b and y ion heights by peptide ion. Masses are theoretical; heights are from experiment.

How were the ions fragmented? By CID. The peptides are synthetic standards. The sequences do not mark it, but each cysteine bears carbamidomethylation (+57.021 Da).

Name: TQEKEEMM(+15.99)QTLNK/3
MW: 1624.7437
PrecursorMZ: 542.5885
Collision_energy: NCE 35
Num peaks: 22
230.1135 10 b2
261.1557 2 y2
359.1561 2 b3
374.2398 3 y3
375.6944 3 y6++
438.6920 2 b7++
441.2146 5 y7++
475.2875 5 y4
487.2511 1 b4
505.7359 2 y8++
512.2097 5 b8++
576.2390 3 b9++
603.3461 9 y5
626.7628 3 b10++
634.3047 10 y10++
683.3049 2 b11++
698.8260 100 y11++
740.3264 5 b12++
745.3363 4 b6
750.3815 7 y6
762.8553 4 y12++
876.3768 3 b7

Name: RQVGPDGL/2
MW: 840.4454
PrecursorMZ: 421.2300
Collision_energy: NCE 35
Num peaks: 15
132.1019 6 y1
189.1234 18 y2
269.6584 3 b5++
285.1670 27 b2
304.1503 2 y3
327.1719 4 b6++
355.6826 21 b7++
384.2354 100 b3
401.2031 20 y4
441.2568 48 b4
458.2245 62 y5
538.3096 3 b5
557.2930 24 y6
653.3365 36 b6
710.3580 34 b7

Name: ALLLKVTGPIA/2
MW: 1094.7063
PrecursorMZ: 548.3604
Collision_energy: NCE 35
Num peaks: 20
185.1284 10 b2
203.1390 2 y2
298.2125 19 b3
300.1918 8 y3
357.2133 60 y4
411.2966 22 b4
447.2946 17 b9++
456.2999 39 y9++
458.2609 12 y5
503.8366 80 b10++
512.8419 13 y10++
539.3915 23 b5
557.3293 5 y6
638.4600 12 b6
685.4243 34 y7
739.5076 100 b7
796.5291 16 b8
798.5084 32 y8
893.5818 4 b9
911.5924 34 y9

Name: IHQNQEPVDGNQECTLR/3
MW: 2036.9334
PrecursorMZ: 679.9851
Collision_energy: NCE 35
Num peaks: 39
251.1503 3 b2
275.1443 2 y4++
288.2030 3 y2
311.1588 2 b5++
375.6801 10 b6++
379.2088 4 b3
389.2507 13 y3
403.6949 2 y6++
424.2065 17 b7++
460.7164 11 y7++
473.7407 10 b8++
489.2271 11 y8++
493.2518 2 b4
531.2542 15 b9++
546.7405 7 y9++
549.2814 31 y4
559.7649 11 b10++
596.2748 5 y10++
616.7864 18 b11++
621.3104 15 b5
644.8011 100 y11++
709.3224 4 y12++
745.3369 18 b13++
750.3529 71 b6
773.3517 2 y13++
806.3825 18 y6
825.3523 4 b14++
847.4057 3 b7
875.8761 6 b15++
894.4025 2 y15++
920.4254 11 y7
932.4182 6 b16++
946.4741 20 b8
977.4469 15 y8
1061.5011 11 b9
1092.4739 25 y9
1118.5225 3 b10
1191.5422 2 y10
1288.5950 3 y11

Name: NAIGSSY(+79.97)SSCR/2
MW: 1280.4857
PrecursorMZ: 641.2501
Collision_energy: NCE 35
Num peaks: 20
299.1714 28 b3
335.1496 2 y2
356.1928 5 b4
422.1816 4 y3
443.2249 3 b5
463.6573 1 y7++
492.1681 1 y8++
509.2137 9 y4
530.2569 3 b6
548.7101 58 y9++
584.2286 7 y10++
752.2433 10 y5
773.2866 3 b7
839.2753 14 y6
860.3186 1 b8
926.3074 18 y7
947.3506 2 b9
983.3289 100 y8
1096.4128 9 y9
1107.3812 1 b10

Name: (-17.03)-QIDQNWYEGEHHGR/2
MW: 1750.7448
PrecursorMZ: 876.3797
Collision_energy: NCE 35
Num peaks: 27
340.1503 5 b3
369.1993 35 y3
411.1861 3 y7++
468.2089 7 b4
492.7177 3 y8++
506.2582 54 y4
582.2518 32 b5
585.7574 12 y9++
635.3008 9 y5
642.7789 14 y10++
692.3223 100 y6
706.8082 66 y11++
760.8131 1 b12++
764.3217 17 y12++
768.3311 98 b6
789.3239 3 b13++
820.8636 3 y13++
821.3649 69 y7
931.3945 11 b7
984.4282 93 y8
1060.4370 4 b8
1170.5076 38 y9
1246.5011 1 b10
1284.5504 10 y10
1383.5601 24 b11
1520.6189 21 b12
1577.6404 7 b13

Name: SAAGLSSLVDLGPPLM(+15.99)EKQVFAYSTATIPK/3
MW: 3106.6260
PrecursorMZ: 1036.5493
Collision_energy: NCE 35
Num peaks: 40
400.2191 1 b5
487.2511 1 b6
630.3821 1 y6
687.3672 3 b8
717.4141 3 y7
727.4061 2 y13++
786.4356 3 b9
791.9274 1 y14++
865.4451 5 y15++
880.4775 5 y8
891.9689 2 b18++
901.4625 6 b10
921.9871 3 y16++
951.5146 6 y9
955.9982 6 b19++
970.5135 4 y17++
1005.5325 10 b20++
1014.5466 16 b11
1019.0399 100 y18++
1047.5507 17 y19++
1071.5681 11 b12
1079.0667 2 b21++
1098.5830 12 y10
1104.0927 7 y20++
1114.5852 2 b22++
1161.6061 27 y21++
1168.6208 2 b13
1196.1168 2 b23++
1197.6514 4 y11
1211.1404 33 y22++
1239.6329 1 b24++
1267.6824 9 y23++
1311.1984 13 y24++
1325.7100 4 y12
1354.7144 24 y25++
1376.1991 2 b27++
1378.7577 3 b15
1411.2565 3 y26++
1432.7412 13 b28++
1475.2858 1 y28++